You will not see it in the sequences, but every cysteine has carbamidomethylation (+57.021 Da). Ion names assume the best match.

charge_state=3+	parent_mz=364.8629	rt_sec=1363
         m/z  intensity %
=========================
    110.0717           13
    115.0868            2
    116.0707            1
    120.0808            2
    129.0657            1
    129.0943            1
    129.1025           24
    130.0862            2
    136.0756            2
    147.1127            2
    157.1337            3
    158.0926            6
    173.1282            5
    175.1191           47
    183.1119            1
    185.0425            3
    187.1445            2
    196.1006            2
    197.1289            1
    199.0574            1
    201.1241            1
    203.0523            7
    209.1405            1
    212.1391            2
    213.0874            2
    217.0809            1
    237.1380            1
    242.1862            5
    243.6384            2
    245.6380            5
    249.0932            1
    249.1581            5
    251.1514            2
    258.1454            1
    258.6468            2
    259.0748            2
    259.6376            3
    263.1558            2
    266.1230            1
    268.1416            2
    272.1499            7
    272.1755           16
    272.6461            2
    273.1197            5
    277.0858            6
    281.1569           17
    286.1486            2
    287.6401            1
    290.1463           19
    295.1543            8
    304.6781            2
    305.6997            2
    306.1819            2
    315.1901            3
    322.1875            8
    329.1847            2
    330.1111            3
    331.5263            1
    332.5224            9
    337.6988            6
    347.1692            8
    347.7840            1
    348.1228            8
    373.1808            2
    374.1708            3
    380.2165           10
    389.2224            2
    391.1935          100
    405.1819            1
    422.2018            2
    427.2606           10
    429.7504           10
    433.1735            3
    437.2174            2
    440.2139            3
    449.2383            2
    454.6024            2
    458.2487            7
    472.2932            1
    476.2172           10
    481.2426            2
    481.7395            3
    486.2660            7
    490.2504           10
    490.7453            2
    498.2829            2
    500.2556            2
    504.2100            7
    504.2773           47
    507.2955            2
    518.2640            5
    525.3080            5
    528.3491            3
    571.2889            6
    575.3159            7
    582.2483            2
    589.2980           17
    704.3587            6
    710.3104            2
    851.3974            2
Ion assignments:
175.12 y(1) +R
290.15 y(2) +D
391.19 y(3) +T
196.10 y(3)++
504.28 y(4) +L
575.32 y(5) +A
704.36 y(6) +E
851.40 y(7) +M[Oxidation]
490.25 y(8)++ +K
242.19 b(2) +LK
389.22 b(3) +M[Oxidation]
518.26 b(4) +E
259.64 b(4)++
589.30 b(5) +A
295.15 b(5)++
158.09 y(1)-NH3
273.12 y(2)-NH3
373.18 y(3)-H2O
374.17 y(3)-NH3
486.27 y(4)-H2O
243.64 y(4)-H2O++
458.25 y(8)-CH4SO++
481.24 y(8)-H2O++
481.74 y(8)-NH3++
500.26 b(4)-H2O
571.29 b(5)-H2O
286.15 b(5)-H2O++
217.08 internal TD
259.07 internal M[Oxidation]E-H2O
277.09 internal M[Oxidation]E
330.11 internal M[Oxidation]EA-H2O
348.12 internal M[Oxidation]EA
405.18 internal KM[Oxidation]E
476.22 internal KM[Oxidation]EA
Peptide matches:
1) LKM[Oxidation]EALTDR (99%)
Modified residues: oxidation on M3
Calculated mass: 1091.5645 Da
Explained intensity: 58%
Backbone bonds with an ion: 8 of 8
Protein match: Cell cycle checkpoint protein RAD17 (RAD17, O75943)
Residues: 596-604
Order taken from the database: none

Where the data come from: The analysed material came from Homo sapiens. Digest: trypsin. Fragmentation technique: HCD.